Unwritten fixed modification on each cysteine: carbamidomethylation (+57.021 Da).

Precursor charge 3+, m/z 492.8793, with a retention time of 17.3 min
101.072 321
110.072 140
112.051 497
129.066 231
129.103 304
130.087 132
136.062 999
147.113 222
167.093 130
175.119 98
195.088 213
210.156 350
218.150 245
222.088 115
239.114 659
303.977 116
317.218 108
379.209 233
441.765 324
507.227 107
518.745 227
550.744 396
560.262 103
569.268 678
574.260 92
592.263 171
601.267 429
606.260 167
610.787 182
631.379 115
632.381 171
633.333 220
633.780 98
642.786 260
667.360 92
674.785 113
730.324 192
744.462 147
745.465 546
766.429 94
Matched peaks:
m/z 101.07: a2
m/z 129.07: b2
m/z 175.12: y1
m/z 379.21: y3
m/z 507.23: y8²⁺
m/z 518.75: y9-CH4SO²⁺
m/z 550.74: y9²⁺
m/z 569.27: y10-CH4SO²⁺
m/z 592.26: y10-H2O²⁺
m/z 601.27: y10²⁺
m/z 642.79: y11-CH4SO²⁺
m/z 674.79: y11²⁺
ID: GAM(+15.99)TSSM(+15.99)ERDFGR
Match probability: 99%
PTMs: oxidation on M3 and oxidation on M7
Chemical formula: C57H93N19O23S2
Precursor error: +1.9 ppm
Intensity explained: 33%
Backbone bonds with an ion: 6 of 12
Source protein: Myelin expression factor 2 (Myef2, Q8C854)
Location: 398-410
Organism: Mus musculus

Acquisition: The analysed material came from Mus musculus. Conditions of this sample: material: brain hemisphere dissociated cells; genotype: wild type (R6/2 littermate); treatment: UV cross-linked (254 nm); extract: oligo(dT) pull-down of RNA-bound peptides; method: Q Exactive HF, C18 nanoLC, DDA. Digest: trypsin. Fragment ions were generated by HCD.